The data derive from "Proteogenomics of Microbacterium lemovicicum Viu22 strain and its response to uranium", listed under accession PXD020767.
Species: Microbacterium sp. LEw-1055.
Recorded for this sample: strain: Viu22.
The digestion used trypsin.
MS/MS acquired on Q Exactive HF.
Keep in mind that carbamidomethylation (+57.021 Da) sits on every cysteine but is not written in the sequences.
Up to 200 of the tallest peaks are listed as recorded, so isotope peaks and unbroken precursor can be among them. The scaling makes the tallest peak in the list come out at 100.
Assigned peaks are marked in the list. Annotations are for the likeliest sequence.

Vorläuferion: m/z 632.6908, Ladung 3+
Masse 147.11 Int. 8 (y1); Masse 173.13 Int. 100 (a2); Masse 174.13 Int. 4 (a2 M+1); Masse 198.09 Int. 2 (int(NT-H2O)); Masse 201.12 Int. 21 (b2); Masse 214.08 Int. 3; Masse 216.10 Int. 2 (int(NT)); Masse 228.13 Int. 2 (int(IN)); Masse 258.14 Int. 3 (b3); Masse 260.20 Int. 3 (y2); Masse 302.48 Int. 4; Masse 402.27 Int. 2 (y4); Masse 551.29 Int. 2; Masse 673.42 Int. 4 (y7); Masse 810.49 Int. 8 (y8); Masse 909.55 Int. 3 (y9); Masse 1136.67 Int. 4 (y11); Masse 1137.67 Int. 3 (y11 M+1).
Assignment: SLGSSNTINIVHATVAALK, probability 0.99
Precursor error: +1.6 ppm | Intensity explained: 95% | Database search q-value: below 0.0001 | Neutral mass: 1895.051 Da | Residues whose order the peaks leave open: S1-L2, S4-I8, N9-I10, A13-V15